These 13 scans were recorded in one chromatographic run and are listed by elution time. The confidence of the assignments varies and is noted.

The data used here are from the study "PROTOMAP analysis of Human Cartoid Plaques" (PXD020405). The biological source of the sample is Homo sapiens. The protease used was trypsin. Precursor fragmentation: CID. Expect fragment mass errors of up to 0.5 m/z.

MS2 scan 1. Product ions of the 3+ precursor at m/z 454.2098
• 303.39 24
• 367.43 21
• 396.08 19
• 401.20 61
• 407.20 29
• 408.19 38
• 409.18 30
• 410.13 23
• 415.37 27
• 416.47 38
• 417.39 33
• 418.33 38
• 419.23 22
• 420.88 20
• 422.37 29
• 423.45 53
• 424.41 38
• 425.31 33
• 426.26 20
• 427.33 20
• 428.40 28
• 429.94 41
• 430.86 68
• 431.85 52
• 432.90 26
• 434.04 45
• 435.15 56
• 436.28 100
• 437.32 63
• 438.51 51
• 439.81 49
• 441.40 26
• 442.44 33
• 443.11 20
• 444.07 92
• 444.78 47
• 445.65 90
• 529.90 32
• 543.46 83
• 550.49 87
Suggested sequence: unidentified
Precursor neutral mass: 1359.608 Da

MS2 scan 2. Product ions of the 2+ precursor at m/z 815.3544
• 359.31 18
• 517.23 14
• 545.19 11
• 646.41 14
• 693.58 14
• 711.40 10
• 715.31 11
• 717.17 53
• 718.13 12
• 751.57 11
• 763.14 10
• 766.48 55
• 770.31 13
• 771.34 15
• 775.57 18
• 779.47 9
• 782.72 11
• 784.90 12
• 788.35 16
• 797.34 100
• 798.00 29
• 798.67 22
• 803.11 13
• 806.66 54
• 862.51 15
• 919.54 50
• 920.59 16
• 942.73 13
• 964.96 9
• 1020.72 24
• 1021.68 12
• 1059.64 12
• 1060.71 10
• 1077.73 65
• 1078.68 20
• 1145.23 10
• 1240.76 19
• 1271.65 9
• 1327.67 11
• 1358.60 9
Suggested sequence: GGSTSYGTGSETE[Carbamidomethyl]SPR
Estimated confidence: likely
Precursor neutral mass: 1628.694 Da
Fragment ions: y3 = 359.31 | y4 = 545.19 | y5 = 646.41 | y6 = 775.57 | y7 = 862.51 | y8 = 919.54 | y9 = 1020.72 | y10 = 1077.73 | y11 = 1240.76 | y12 = 1327.67 | y13++ = 715.31 | b8 = 711.40 | b13 = 1271.65 | b14 = 1358.60 | y10-H2O = 1059.64 | b8-H2O = 693.58 | precursor-H2O++ = 806.66 | y8 isotope = 920.59 | y9 isotope = 1021.68 | y10-H2O isotope = 1060.71 | y10 isotope = 1078.68

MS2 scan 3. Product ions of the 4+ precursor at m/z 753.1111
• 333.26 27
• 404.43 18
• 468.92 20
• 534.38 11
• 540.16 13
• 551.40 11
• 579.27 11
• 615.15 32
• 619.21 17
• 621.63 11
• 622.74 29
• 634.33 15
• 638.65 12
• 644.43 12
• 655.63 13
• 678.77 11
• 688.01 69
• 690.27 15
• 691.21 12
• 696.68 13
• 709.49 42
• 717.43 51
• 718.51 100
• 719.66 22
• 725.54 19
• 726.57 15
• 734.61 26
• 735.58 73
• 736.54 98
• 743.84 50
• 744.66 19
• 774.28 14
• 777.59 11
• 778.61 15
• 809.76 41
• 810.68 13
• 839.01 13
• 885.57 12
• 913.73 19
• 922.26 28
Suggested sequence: GPQGLQGQQGGAGPTGPPGEPGDPGPMGPIGSR isolated at M+1
Estimated confidence: unlikely
Precursor neutral mass: 3008.415 Da (M+1 peak)
Fragment ions: y7 = 717.43 | y17++ = 809.76 | b16++ = 696.68

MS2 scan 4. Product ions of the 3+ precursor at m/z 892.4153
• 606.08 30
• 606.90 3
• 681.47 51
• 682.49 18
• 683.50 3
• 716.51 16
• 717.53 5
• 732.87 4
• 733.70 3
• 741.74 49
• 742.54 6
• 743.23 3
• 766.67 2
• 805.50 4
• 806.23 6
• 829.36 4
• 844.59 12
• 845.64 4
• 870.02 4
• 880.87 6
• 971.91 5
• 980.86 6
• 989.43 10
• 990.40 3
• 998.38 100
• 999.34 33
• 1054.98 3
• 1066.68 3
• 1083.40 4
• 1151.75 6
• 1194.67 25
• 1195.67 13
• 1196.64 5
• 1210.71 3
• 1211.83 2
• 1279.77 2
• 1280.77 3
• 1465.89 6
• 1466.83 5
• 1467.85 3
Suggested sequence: GDP[Oxidation]GPAGLP[Oxidation]GSQGAP[Oxidation]GTP[Oxidation]GPVGAP[Oxidation]GDAGQR
Estimated confidence: unlikely
Precursor neutral mass: 2674.224 Da
Fragment ions: y7 = 716.51 | y9 = 844.59 | y13 = 1210.71 | y13++ = 606.08 | y16++ = 741.74 | y18++ = 805.50 | y22++ = 998.38 | y24++ = 1083.40 | b8 = 681.47 | b12 = 1066.68 | b14 = 1194.67 | b17 = 1465.89 | y22-H2O++ or y22-NH3++ = 989.43 | b8 isotope = 682.49 | y7 isotope = 717.53 | y9 isotope = 845.64 | y13 isotope = 1211.83 | b17 isotope = 1466.83

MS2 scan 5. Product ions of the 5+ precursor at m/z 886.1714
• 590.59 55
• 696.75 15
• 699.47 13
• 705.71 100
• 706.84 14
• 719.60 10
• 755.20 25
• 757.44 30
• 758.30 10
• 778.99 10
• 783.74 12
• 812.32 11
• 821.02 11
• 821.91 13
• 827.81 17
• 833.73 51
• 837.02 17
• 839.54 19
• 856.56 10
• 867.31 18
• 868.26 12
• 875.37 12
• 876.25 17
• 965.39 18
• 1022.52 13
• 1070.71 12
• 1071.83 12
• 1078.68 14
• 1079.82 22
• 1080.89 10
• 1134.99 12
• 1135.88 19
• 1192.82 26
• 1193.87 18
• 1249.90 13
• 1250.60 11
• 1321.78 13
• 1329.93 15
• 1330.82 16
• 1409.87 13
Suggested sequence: IGDTC[Carbamidomethyl]DNNQDIDEDGHQNNLDNC[Carbamidomethyl]PYVPN[Deamidated]ANQADHDKDGK
Estimated confidence: unlikely
Also possible: IGDTC[Carbamidomethyl]DNNQDIDEDGHQNNLDNC[Carbamidomethyl]PYVPNAN[Deamidated]QADHDKDGK (unlikely); IGDTC[Carbamidomethyl]DNNQDIDEDGHQNNLDN[Deamidated]C[Carbamidomethyl]PYVPNANQADHDKDGK (unlikely); IGDTC[Carbamidomethyl]DNNQDIDEDGHQNNLDNC[Carbamidomethyl]PYVPNANQADHDKDGK isolated at M+1 (unlikely)
Precursor neutral mass: 4425.821 Da
Fragment ions under the best match: y6 = 699.47 | y13++ = 705.71 | y15++ = 837.02 | y17++ = 965.39 | y18++ = 1022.52 | y19++ = 1079.82 | y22++ = 1250.60 | b19++ = 1078.68 | b20++ = 1134.99 | b21++ = 1192.82 | b23++ = 1329.93 | y8-H2O = 867.31 | y8-H2O isotope = 868.26

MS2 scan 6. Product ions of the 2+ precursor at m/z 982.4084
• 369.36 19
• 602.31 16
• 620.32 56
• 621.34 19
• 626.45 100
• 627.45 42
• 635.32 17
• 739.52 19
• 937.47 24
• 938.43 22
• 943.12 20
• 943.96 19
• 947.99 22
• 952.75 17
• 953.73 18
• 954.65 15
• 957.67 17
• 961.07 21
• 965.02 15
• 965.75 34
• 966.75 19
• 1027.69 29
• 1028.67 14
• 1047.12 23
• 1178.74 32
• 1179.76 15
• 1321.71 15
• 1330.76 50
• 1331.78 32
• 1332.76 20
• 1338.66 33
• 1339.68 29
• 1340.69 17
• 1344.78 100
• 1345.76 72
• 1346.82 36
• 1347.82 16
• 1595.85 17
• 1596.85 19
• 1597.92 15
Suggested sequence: C[Carbamidomethyl]ENTDPGYNC[Propionamide]LPC[Carbamidomethyl]PPR
Estimated confidence: possible
Precursor neutral mass: 1962.802 Da
Fragment ions: y3 = 369.36 | y5 = 626.45 | y6 = 739.52 | y8 = 1027.69 | y11 = 1344.78 | b5 = 620.32 | b8 = 937.47 | b11 = 1338.66 | b13 = 1595.85 | b5-H2O = 602.31 | b5 isotope = 621.34 | y5 isotope = 627.45 | y8 isotope = 1028.67 | b11 isotope = 1339.68 | y11 isotope = 1345.76 | b13 isotope = 1596.85

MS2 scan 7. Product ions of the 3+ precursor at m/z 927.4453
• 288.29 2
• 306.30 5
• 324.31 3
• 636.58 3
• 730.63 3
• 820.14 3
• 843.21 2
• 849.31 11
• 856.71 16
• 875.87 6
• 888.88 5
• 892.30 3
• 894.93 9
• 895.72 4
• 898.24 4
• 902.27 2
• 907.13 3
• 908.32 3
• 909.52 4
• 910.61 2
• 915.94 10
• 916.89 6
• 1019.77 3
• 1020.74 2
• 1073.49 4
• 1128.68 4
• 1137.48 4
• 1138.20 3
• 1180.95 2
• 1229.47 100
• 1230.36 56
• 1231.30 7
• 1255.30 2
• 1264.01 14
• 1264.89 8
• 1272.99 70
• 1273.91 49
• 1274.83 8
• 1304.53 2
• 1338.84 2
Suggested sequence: VHSPSGALE[Methyl]EC[Carbamidomethyl]YVTEIDQDKYAVR
Estimated confidence: unlikely
Also possible: VHSPSGALEE[Methyl]C[Carbamidomethyl]YVTEIDQDKYAVR (unlikely); VHSPSGALEEC[Carbamidomethyl]YVTE[Methyl]IDQDKYAVR (unlikely)
The site of the modification is ambiguous.
Precursor neutral mass: 2779.314 Da
Fragment ions under the best match: y21++ = 1229.47 | y21+++ = 820.14 | y22++ = 1272.99 | b3 = 324.31 | y22-H2O++ = 1264.01 | b3-H2O = 306.30

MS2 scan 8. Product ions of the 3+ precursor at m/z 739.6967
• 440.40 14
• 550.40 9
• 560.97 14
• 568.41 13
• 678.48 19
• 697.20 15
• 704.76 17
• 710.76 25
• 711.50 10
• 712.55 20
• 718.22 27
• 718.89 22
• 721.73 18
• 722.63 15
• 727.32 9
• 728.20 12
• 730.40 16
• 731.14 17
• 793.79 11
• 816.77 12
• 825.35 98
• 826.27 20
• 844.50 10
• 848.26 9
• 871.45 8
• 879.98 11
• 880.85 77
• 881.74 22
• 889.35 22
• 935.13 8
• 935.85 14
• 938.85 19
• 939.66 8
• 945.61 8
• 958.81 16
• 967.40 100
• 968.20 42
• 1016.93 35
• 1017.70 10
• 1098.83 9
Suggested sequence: SPVGVQPILN[Deamidated]EHTFC[Carbamidomethyl]VGM[Oxidation]SK
Estimated confidence: probable
Intensity explained: 40%; Precursor neutral mass: 2216.068 Da
Fragment ions: y6 = 697.20 | y7 = 844.50 | y8 = 945.61 | y14++ = 825.35 | y15++ = 889.35 | y17++ = 967.40 | y18++ = 1016.93 | b5 = 440.40 | b6-H2O = 550.40 | b6 or b11++ = 568.41 | b13-H2O++ or y18+++ = 678.48

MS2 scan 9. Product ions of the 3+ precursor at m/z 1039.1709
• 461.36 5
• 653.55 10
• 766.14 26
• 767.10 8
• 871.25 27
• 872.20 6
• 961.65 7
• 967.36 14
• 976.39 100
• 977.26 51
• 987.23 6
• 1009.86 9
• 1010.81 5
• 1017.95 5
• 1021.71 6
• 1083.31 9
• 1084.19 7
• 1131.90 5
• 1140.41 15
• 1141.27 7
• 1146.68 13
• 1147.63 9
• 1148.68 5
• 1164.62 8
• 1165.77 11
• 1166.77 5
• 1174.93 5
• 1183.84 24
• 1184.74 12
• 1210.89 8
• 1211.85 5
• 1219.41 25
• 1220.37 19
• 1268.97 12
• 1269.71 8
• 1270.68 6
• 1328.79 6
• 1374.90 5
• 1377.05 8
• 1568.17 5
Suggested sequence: SEFSQVASNTIPLPLPQP[Oxidation]NTC[Carbamidomethyl]KDNGPC[Carbamidomethyl]K
Estimated confidence: unlikely
Also possible: SEFSQVASNTIPLPLPQPNTC[Carbamidomethyl]KDNGP[Oxidation]C[Carbamidomethyl]K (unlikely); SEFSQVASNTIPLPLP[Oxidation]QPNTC[Carbamidomethyl]KDNGPC[Carbamidomethyl]K (unlikely)
The site of the modification is ambiguous.
Precursor neutral mass: 3114.491 Da
Fragment ions under the best match: y4 = 461.36 | y15++ = 871.25 | y17++ = 976.39 | y19++ = 1083.31 | y21++ = 1183.84 | y22++ = 1219.41 | y23++ = 1268.97 | y25++ = 1377.05 | b11 = 1164.62 | b13 = 1374.90 | y22-H2O++ = 1210.89 | b11-H2O = 1146.68 | y26+++ or y17-H2O++ = 967.36 | y20++ or b21-H2O++ = 1140.41 | b11-H2O isotope = 1147.63

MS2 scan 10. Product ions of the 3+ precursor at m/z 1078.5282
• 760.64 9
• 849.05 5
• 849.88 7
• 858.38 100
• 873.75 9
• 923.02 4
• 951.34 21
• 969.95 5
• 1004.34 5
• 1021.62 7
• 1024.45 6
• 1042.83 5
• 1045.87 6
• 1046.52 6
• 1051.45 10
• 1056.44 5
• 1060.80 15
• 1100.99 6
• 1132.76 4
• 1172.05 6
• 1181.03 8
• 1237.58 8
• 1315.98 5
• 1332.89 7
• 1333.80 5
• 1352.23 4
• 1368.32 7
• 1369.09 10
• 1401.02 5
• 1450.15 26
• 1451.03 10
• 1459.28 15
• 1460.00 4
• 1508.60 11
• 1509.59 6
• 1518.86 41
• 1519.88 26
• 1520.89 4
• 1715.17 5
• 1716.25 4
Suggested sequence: ANQAIQM[Oxidation]AC[Carbamidomethyl]QSLGEPGC[Carbamidomethyl]TQ[Deamidated]AQVLSAATIVAK
Estimated confidence: possible
Also possible: ANQAIQM[Oxidation]AC[Carbamidomethyl]QSLGEPGC[Carbamidomethyl]TQAQ[Deamidated]VLSAATIVAK (unlikely); AN[Deamidated]QAIQM[Oxidation]AC[Carbamidomethyl]QSLGEPGC[Carbamidomethyl]TQAQVLSAATIVAK (unlikely)
The site of the modification is ambiguous.
Precursor neutral mass: 3232.563 Da
Fragment ions under the best match: y8 = 760.64 | y9 = 873.75 | y11 = 1100.99 | y12 = 1172.05 | y17++ = 858.38 | y26++ = 1369.09 | b10 = 1132.76 | b12 = 1332.89 | b14 = 1518.86 | b22++ = 1181.03 | b23++ = 1237.58 | b26++ = 1352.23 | b28++ = 1459.28 | y21-H2O++ = 1042.83 | b12 isotope = 1333.80 | b14 isotope = 1519.88

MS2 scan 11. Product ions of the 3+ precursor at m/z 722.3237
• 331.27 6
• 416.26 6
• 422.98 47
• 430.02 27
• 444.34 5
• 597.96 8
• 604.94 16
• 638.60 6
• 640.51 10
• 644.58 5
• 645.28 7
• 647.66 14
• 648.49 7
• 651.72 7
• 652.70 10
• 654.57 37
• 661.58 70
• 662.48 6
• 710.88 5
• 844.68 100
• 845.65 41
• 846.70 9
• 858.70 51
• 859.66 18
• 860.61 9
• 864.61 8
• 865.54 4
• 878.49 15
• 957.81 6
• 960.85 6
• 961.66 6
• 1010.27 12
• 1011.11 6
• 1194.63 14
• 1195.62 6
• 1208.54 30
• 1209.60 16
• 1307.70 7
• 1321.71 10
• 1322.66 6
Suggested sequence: no confident match
Precursor neutral mass: 2163.949 Da

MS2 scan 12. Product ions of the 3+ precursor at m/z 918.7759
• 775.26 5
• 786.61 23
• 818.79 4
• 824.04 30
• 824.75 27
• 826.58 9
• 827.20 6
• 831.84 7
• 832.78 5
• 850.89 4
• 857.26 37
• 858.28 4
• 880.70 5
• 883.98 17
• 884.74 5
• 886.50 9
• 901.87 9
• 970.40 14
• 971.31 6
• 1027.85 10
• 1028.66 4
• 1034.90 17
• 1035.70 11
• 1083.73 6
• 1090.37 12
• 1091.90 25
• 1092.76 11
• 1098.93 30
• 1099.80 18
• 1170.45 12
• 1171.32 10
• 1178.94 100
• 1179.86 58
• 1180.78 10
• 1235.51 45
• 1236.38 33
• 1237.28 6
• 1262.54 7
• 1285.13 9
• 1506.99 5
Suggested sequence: unidentified
Precursor neutral mass: 2753.306 Da

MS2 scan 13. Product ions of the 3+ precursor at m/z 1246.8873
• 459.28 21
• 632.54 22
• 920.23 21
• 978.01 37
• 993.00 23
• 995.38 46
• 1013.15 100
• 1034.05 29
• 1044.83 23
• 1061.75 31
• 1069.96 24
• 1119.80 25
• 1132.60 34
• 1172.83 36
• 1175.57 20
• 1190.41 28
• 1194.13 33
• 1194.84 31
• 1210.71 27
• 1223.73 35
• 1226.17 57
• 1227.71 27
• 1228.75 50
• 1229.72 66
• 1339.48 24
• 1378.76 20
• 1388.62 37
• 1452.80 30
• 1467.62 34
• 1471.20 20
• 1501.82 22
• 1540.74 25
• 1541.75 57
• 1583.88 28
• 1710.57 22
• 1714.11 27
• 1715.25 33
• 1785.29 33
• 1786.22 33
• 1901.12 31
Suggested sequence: LDQEGDDVQTAAEEVLADGDTLDFEDDTVQSSGPR isolated at M+1
Estimated confidence: likely
Precursor neutral mass: 3737.640 Da (M+1 peak)
Fragment ions: y10 = 1061.75 | y13 = 1452.80 | y17++ = 920.23 | y19++ = 1013.15 | y20++ = 1069.96 | y29++ = 1540.74 | b11 = 1172.83 | b14 = 1501.82 | b16 = 1714.11 | b17 = 1785.29 | b25++ = 1339.48 | y10-NH3 = 1044.83 | b15-NH3 = 1583.88 | b16 isotope = 1715.25 | b17 isotope = 1786.22